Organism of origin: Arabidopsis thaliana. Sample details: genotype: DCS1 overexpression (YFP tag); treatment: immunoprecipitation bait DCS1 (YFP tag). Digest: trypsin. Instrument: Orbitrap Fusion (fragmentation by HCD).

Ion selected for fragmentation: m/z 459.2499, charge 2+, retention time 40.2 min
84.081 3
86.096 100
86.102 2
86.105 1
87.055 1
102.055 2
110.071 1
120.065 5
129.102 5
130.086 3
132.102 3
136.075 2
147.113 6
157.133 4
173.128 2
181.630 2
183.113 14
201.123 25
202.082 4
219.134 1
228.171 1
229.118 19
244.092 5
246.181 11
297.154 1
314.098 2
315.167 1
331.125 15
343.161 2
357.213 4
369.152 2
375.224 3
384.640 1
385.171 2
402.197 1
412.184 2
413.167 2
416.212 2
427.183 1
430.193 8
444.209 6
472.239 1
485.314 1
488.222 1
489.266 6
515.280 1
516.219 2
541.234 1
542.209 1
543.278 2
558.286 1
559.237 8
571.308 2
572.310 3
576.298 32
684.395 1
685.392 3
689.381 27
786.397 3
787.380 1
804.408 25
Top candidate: LDISNEVK
Confidence: 0.99
Chemical formula: C39H68N10O15
Precursor mass error: -1.4 ppm
Intensity explained: 82%
Protein's organism: Arabidopsis thaliana
Precursor neutral mass: 916.485 Da
Stretches of unproven order: none
Annotation:
imm(L/I): 86.096
y5: 576.298
y6: 689.381
a2: 201.123
y7: 804.408
b2: 229.118
internal SNE: 331.125
y2: 246.181
internal DISN: 430.193
internal ISNE: 444.209
y4: 489.266
y1: 147.113
internal NE: 244.092
y1-H2O: 129.102
internal SN: 202.082
y3-H2O: 357.213
imm(K-NH3): 84.081
y3: 375.224
y1-NH3: 130.086
y7-H2O: 786.397
b5: 543.278
internal NEV: 343.161
imm(E): 102.055
y7-NH3: 787.380
imm(N): 87.055
a5: 515.280
y4-NH3: 472.239
internal ISN: 315.167
y2-H2O: 228.171
y5-H2O: 558.286
internal ISN-H2O: 297.154